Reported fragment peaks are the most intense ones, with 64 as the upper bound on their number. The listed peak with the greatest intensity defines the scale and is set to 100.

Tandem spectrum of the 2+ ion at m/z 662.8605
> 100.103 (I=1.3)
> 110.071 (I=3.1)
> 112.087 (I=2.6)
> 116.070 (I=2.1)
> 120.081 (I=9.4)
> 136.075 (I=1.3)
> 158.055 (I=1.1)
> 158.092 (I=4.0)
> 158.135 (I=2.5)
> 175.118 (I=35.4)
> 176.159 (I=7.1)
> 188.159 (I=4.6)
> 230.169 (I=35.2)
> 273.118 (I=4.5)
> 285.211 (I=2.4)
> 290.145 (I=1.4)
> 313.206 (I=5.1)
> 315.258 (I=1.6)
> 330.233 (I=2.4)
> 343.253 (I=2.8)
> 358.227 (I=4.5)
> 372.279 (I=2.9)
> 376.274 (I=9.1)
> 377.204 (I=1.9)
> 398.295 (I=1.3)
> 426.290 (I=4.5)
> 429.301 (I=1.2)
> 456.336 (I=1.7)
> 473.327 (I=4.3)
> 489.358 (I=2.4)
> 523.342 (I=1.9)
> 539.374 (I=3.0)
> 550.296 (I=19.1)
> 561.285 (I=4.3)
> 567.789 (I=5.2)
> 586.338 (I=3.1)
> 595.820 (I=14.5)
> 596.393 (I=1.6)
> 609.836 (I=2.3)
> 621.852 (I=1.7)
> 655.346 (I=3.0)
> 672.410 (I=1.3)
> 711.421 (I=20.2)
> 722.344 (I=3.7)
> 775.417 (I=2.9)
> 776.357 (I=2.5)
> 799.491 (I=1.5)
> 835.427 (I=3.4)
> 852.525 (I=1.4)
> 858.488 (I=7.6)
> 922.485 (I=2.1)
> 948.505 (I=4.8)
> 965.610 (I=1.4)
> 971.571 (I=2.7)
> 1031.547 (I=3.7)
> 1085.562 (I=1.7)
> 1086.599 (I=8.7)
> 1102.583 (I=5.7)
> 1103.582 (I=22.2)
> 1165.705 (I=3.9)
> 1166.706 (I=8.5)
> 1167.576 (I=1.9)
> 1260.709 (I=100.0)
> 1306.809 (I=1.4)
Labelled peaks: 112.087 imm R-NH3 | 120.081 imm F | 158.092 y1-NH3 | 175.118 y1 | 230.169 whole tag | 273.118 y2-NH3 | 290.145 y2 | 377.204 b1 | 426.290 b2-CH4SO | 539.374 b3-CH4SO | 550.296 y4 | 596.393 b4-CH4SO | 711.421 b5-CH4SO | 722.344 y6 | 775.417 b5 | 835.427 y7 | 858.488 b6-CH4SO | 922.485 b6 | 948.505 y8 | 971.571 b7-CH4SO | 1086.599 b8-CH4SO
Best hit: (+229.16)-M(+15.99)LLGDFIDR (firm, 99%)
Formula: C56[13C]4H98N13[15N]O17S; Bonds covered: 7 of 8; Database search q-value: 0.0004; Protein match: JmjC domain-containing protein (NEMVEDRAFT_v1g248390, A7T0R8); Protein's organism: Nematostella vectensis; Measured neutral mass: 1323.706 Da; Order not fixed by the main ion series: G4-D5

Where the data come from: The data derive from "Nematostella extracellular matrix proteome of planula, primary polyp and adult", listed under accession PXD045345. Sampled organism(s): Nematostella vectensis. Recorded for this sample: material: decellularized mesoglea (extracellular matrix). Proteolytic enzyme: trypsin. The peptides were measured on Q Exactive.